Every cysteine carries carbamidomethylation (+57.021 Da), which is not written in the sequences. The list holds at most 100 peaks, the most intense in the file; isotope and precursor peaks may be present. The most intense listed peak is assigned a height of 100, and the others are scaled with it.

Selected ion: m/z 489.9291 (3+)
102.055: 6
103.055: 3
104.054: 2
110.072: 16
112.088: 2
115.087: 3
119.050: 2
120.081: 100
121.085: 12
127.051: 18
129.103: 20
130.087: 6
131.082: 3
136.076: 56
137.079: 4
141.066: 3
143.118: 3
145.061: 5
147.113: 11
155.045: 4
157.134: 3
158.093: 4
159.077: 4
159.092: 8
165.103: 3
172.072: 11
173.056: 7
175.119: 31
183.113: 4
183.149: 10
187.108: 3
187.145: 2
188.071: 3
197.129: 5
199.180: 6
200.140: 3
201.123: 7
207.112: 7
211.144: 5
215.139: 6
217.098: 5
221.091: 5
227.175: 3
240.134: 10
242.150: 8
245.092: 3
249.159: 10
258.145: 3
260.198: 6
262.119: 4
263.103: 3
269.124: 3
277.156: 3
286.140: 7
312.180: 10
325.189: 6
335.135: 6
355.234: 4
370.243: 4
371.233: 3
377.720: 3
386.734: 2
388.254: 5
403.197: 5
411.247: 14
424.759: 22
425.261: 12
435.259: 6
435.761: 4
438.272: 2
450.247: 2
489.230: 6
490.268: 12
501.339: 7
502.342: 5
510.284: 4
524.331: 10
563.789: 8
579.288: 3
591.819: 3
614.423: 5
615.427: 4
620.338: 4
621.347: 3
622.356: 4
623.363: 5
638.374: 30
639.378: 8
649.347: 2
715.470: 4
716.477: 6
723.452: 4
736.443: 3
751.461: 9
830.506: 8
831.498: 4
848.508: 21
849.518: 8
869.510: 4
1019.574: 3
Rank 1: GDLYGNPLNIVHR 0.99
Calculated mass: 1466.7630 Da | Mass error: +1.7 ppm | Protein: Serine/threonine protein kinase (MXAN_5116, Q1D253) | Location: 141-153 | Species: Myxococcus xanthus | Observed mass: 1466.765 Da | Residues the ladder does not order: G1-D2, G5-N6
Matched peaks: 175.119 (y1+); 312.180 (y2+); 411.247 (y3+); 524.331 (y4+); 638.374 (y5+); 751.461 (y6+); 848.508 (y7+); 424.759 (y7++); 1019.574 (y9+); 591.819 (y10++); 173.056 (b2+); 286.140 (b3+); 158.093 (y1-NH3+); 155.045 (b2-H2O+); 145.061 (a2+); 258.145 (a3+); 269.124 (int. GNP); 325.189 (int. NPL); 335.135 (int. YGN); 438.272 (int. PLNI); 110.072 (H immonium); 112.088 (R-NH3 immonium); 136.076 (Y immonium); 137.079 (Y immonium iso1); 425.261 (y7++ iso1); 639.378 (y5+ iso1); 849.518 (y7+ iso1)
Likely interfering peptide: FNTLIQIK (2+), giving 147.113 (y1+); 260.198 (y2+); 262.119 (b2+); 388.254 (y3+); 501.339 (y4+); 614.423 (y5+); 715.470 (y6+)

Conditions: The sample was obtained from Myxococcus xanthus DK 1622. The sample: strain: DK1622 derivative. For digestion, trypsin was used. Acquisition was done on Q Exactive.